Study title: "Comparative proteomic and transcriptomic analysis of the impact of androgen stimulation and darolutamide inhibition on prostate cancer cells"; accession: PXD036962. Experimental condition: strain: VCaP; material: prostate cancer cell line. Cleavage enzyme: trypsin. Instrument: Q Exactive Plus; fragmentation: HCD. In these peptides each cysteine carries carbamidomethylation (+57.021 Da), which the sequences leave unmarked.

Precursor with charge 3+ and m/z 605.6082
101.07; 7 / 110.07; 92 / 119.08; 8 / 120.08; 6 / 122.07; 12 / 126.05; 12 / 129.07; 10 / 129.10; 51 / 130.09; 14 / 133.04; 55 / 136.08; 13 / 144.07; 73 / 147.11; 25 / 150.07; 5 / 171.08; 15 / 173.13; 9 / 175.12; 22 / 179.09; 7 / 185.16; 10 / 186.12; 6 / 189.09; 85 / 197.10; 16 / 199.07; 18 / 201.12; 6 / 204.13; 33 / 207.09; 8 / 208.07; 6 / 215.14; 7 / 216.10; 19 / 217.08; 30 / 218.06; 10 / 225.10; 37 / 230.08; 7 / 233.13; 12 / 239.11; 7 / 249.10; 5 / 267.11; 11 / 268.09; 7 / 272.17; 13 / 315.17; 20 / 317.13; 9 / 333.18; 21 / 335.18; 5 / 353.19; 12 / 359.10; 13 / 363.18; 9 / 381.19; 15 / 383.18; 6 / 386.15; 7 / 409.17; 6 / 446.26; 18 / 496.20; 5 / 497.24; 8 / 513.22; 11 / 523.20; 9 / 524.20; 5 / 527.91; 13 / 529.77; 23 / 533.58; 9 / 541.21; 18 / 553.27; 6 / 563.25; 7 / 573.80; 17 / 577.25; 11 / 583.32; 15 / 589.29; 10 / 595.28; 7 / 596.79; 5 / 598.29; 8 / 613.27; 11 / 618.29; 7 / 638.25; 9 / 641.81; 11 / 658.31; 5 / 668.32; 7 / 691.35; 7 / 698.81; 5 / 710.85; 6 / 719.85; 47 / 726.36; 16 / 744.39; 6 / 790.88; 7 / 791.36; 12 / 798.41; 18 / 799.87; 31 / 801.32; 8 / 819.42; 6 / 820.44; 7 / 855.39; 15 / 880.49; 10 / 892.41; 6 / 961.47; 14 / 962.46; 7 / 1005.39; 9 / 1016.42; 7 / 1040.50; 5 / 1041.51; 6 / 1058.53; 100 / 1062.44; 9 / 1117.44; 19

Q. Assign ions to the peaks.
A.
- 101.07: imm(Q)
- 110.07: imm(H)
- 129.10: y_1-H2O
- 130.09: y_1-NH3
- 133.04: imm(C(cam))
- 136.08: imm(Y)
- 147.11: y_1
- 186.12: y_2-H2O
- 189.09: a_2
- 197.10: internal SH-CO
- 199.07: b_2-H2O
- 204.13: y_2
- 207.09: internal SH-H2O
- 216.10: internal SQ
- 217.08: b_2
- 218.06: internal CG
- 225.10: internal SH
- 315.17: y_3-H2O
- 317.13: internal CGV
- 333.18: y_3
- 359.10: b_3-H2O
- 381.19: internal GVSH
- 446.26: y_4
- 529.77: y_9++
- 533.58: y_14+++
- 583.32: y_5
- 589.29: y_10-H2O++
- 598.29: y_10++
- 613.27: internal PYSQH
- 641.81: y_11++
- 691.35: y_12++
- 710.85: y_13-H2O++
- 719.85: y_13++
- 726.36: internal PYSQHL
- 791.36: y_14-NH3++
- 798.41: y_7
- 799.87: y_14++
- 961.47: y_8
- 1041.51: y_9-NH3
- 1058.53: y_9

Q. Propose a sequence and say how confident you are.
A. DTCGVSHPYSQHLEGK
Estimated probability: 99%